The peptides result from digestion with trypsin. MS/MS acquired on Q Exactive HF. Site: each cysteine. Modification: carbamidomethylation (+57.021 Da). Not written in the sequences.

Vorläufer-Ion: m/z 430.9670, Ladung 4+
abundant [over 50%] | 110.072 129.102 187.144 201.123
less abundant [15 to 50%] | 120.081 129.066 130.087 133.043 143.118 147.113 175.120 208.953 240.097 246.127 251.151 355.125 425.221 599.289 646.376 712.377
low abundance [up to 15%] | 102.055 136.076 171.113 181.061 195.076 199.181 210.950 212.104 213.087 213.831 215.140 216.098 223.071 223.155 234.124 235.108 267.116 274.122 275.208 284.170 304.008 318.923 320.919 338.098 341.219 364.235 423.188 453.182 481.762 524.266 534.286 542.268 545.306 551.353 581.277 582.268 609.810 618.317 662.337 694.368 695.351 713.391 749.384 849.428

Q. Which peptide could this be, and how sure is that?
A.
1) EQDICLLHLGSGNHK - 99%

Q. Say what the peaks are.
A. 102.055 (a1), 110.072 (imm H), 129.102 (y1-18), 130.087 (y1-17), 133.043 (imm C(cam)), 147.113 (y1), 240.097 (b2-18), 284.170 (y2), 355.125 (b3-18), 364.235 (LLH internal), 425.221 (y8(2+)), 481.762 (y9(2+)), 524.266 (CLLH internal), 542.268 (y5), 581.277 (y6-18), 582.268 (y6-17), 599.289 (y6), 609.810 (y11-17(2+)), 618.317 (y11(2+)), 694.368 (y7-18), 695.351 (y7-17), 712.377 (y7), 849.428 (y8)

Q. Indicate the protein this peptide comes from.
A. Uncharacterized protein (HCBAA847_1542, A0AAI8QH91), residues 62 to 76.

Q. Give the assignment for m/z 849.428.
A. m/z 849.428 is y8: the last 8 residues (HLGSGNHK), charge 1+.